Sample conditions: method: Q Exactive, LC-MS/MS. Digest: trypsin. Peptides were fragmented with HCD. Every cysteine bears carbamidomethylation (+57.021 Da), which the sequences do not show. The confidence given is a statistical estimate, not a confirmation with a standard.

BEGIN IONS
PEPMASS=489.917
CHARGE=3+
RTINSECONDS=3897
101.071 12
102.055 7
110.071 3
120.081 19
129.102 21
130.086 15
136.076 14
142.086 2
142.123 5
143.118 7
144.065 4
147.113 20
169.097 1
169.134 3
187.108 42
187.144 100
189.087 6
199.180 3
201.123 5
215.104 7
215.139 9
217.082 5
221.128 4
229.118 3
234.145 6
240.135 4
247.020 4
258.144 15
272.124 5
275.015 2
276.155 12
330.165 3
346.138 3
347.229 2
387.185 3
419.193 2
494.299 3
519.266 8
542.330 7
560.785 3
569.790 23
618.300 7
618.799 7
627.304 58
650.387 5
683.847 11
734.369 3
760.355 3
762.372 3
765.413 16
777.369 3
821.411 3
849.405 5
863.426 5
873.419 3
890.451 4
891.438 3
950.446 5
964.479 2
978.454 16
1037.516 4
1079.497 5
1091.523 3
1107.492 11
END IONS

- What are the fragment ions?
  imm(E) = 102.06, imm(F) = 120.08, y1-H2O = 129.10, y1-NH3 = 130.09, y1 = 147.11, a2 = 187.14, internal-DT-CO = 189.09, internal-LD-CO = 201.12, b2 = 215.14, internal-DT = 217.08, internal-LD = 229.12, y2-H2O = 258.14, y2 = 276.16, b3 = 330.17, y3-H2O = 387.19, y8++ = 519.27, y9-H2O++ = 560.79, y9++ = 569.79, y10-H2O++ = 618.30, y10-H2O++ iso1 = 618.80, y10++ = 627.30, y11++ = 683.85, parent++ = 734.37, y6 = 777.37, y7 = 890.45, y8 = 1037.52

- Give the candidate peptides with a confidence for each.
  TLDTFLRSEEEK [firm, 99%]

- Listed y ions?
  y1, y2, y6, y7, y8, y9, y10 and y11.

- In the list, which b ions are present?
  b2 and b3.

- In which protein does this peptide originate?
  Transmembrane protein 209 (TMEM209, Q96SK2), residues 241 to 252.